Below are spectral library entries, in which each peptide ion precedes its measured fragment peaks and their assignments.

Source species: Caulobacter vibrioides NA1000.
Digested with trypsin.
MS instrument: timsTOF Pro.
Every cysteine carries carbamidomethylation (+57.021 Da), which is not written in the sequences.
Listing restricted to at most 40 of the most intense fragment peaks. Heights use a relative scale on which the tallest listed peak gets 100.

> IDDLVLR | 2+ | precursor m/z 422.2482
229.117 = 5 <b2>,
271.173 = 3 <y2-NH3>,
271.180 = 2,
288.203 = 5 <y2>,
292.165 = 2,
328.138 = 2,
343.808 = 2,
344.145 = 7 <b3>,
353.212 = 2,
370.234 = 3,
387.266 = 9 <y3>,
387.278 = 13,
388.276 = 7,
411.223 = 2,
443.212 = 2 <internal DDLV>,
444.221 = 3,
482.343 = 2 <y4-H2O>,
500.356 = 68 <y4>,
502.910 = 2,
510.335 = 2,
532.318 = 2,
538.282 = 2 <b5-H2O>,
555.278 = 2,
580.352 = 2,
597.382 = 2 <y5-H2O>,
599.359 = 2,
615.351 = 3,
615.379 = 67 <y5>,
636.360 = 2,
671.388 = 2,
682.119 = 2,
688.371 = 3,
688.396 = 2,
712.409 = 5 <y6-H2O>,
713.388 = 2 <y6-NH3>,
730.375 = 3,
730.410 = 100 <y6>,
733.361 = 2,
734.296 = 2,
741.385 = 2
Reliability: near certain

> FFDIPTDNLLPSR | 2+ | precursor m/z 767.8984
263.101 = 1 <internal FD>,
267.149 = 14 <a2>,
295.143 = 7 <b2>,
338.186 = 3,
348.194 = 1,
355.162 = 1,
359.204 = 15 <y3>,
360.215 = 1,
376.188 = 3 <internal FDI>,
392.161 = 1 <b3-H2O>,
410.171 = 94 <b3>,
428.175 = 2 <internal PTDN>,
472.289 = 5 <y4>,
495.260 = 20 <a4>,
498.258 = 1 <y9-NH3^2>,
507.227 = 2,
513.270 = 2,
523.256 = 8 <b4>,
541.263 = 4 <internal PTDNL>,
585.365 = 2 <y5>,
585.381 = 1,
592.314 = 1 <a5>,
618.313 = 2,
620.306 = 2 <b5>,
637.316 = 2,
654.347 = 2 <internal PTDNLL>,
689.356 = 2,
699.413 = 6 <y6>,
788.423 = 2,
814.442 = 3 <y7>,
915.486 = 5 <y8>,
935.491 = 2,
994.529 = 3 <y9-H2O>,
1012.542 = 100 <y9>,
1063.514 = 1 <b9>,
1093.561 = 3,
1125.625 = 8 <y10>,
1240.658 = 6 <y11>,
1489.777 = 1,
1533.795 = 3
Reliability: near certain

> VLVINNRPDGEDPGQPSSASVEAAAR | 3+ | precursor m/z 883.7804
213.158 = 4 <b2>,
283.142 = 4,
312.227 = 11 <b3>,
388.227 = 4 <y4>,
425.310 = 4 <b4>,
511.792 = 3,
517.264 = 5 <y5>,
539.362 = 3 <b5>,
578.789 = 5 <y12-NH3^2>,
587.295 = 4 <y12^2>,
655.819 = 7 <y14-NH3^2>,
703.374 = 4 <y7>,
739.377 = 7,
747.393 = 6,
774.408 = 6 <y8>,
777.601 = 4,
780.370 = 4,
793.899 = 6 <b15-H2O^2>,
809.495 = 5 <b7>,
813.411 = 3,
861.447 = 6 <y9>,
863.436 = 3,
878.774 = 4,
948.466 = 5 <y10>,
994.499 = 3,
1012.443 = 5,
1045.523 = 19,
1045.527 = 47 <y11>,
1113.021 = 18 <y22^2>,
1170.050 = 13,
1220.091 = 3,
1322.664 = 9 <b12>,
1327.656 = 29 <y14>,
1393.656 = 7,
1442.689 = 18 <y15>,
1604.803 = 47 <b15>,
1789.870 = 6,
1840.842 = 6 <y19>,
2649.322 = 100 <precursor>,
2653.368 = 6
Reliability: near certain

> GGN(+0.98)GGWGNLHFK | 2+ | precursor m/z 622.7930
277.177 = 4,
294.182 = 5 <y2>,
326.101 = 4,
344.119 = 9 <b5>,
398.219 = 4 <internal LHF>,
422.211 = 14 <internal GNLH>,
431.242 = 32 <y3>,
451.735 = 8,
471.738 = 4,
480.251 = 9,
502.206 = 20 <a6>,
503.301 = 5,
527.249 = 7,
530.195 = 5 <b6>,
544.323 = 17 <y4>,
548.322 = 5,
587.209 = 6,
594.279 = 8 <y11^2>,
595.288 = 9,
613.296 = 12,
614.787 = 8,
624.830 = 12,
641.334 = 8 <y5-NH3>,
658.365 = 16 <y5>,
694.338 = 5,
715.390 = 100 <y6>,
869.396 = 6,
894.379 = 5,
901.462 = 29 <y7>,
951.406 = 9 <b10>,
958.490 = 21 <y8>,
1015.497 = 12,
1015.512 = 49 <y9>,
1112.521 = 9,
1130.538 = 47 <y10>,
1169.658 = 9,
1209.541 = 11,
1225.588 = 18,
1243.452 = 6,
1244.586 = 59 <precursor>
Reliability: very likely